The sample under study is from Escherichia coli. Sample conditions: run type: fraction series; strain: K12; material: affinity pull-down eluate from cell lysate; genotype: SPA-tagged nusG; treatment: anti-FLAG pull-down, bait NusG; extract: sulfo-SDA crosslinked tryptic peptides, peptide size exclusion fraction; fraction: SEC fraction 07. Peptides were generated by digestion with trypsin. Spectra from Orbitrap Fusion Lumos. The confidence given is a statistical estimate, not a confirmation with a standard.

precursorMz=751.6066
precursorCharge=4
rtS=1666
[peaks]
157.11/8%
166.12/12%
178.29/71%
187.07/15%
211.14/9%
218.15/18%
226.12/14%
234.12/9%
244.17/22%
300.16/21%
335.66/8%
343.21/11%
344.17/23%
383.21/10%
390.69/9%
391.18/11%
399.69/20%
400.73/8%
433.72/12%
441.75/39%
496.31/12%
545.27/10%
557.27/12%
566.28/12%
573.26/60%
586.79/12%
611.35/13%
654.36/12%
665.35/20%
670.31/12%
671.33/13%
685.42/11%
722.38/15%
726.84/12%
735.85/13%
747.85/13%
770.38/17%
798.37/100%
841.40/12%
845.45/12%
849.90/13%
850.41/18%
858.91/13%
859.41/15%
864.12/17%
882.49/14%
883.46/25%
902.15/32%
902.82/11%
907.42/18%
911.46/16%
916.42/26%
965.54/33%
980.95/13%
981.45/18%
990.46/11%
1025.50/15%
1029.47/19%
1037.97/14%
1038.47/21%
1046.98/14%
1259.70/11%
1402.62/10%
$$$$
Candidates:
1) TERGEPQINFDDIELDDTDDRRPTR (0.90)
Modified residues: none
Theoretical neutral mass: 3002.3966 Da
Share of listed intensity explained: 55%
Bond coverage: 11 of 24
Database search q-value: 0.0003
Protein: Cell division protein DamX (damX, Q8X826)
Observed mass: 3002.397 Da
Fragment ions: [(157.11, "y1-H2O"), (187.07, "GE internal"), (226.12, "PQ internal"), (335.66, "b6++"), (343.21, "y5++"), (390.69, "b7-H2O++"), (391.18, "b7-NH3++"), (399.69, "b7++"), (400.73, "y6++"), (545.27, "a5"), (557.27, "y9-H2O++"), (566.28, "y9++"), (573.26, "b5"), (586.79, "b10++"), (670.31, "b6"), (671.33, "y11-H2O++"), (685.42, "y5"), (735.85, "y12-H2O++"), (770.38, "a7"), (798.37, "b7"), (849.90, "y14-H2O++"), (850.41, "y14-NH3++"), (858.91, "y14++"), (859.41, "y14++ iso1"), (883.46, "a8"), (907.42, "y15-H2O++"), (911.46, "b8"), (916.42, "y15++"), (980.95, "y16-H2O++"), (981.45, "y16-NH3++"), (1025.50, "b9"), (1037.97, "y17-H2O++"), (1038.47, "y17-NH3++"), (1046.98, "y17++"), (1402.62, "b12")]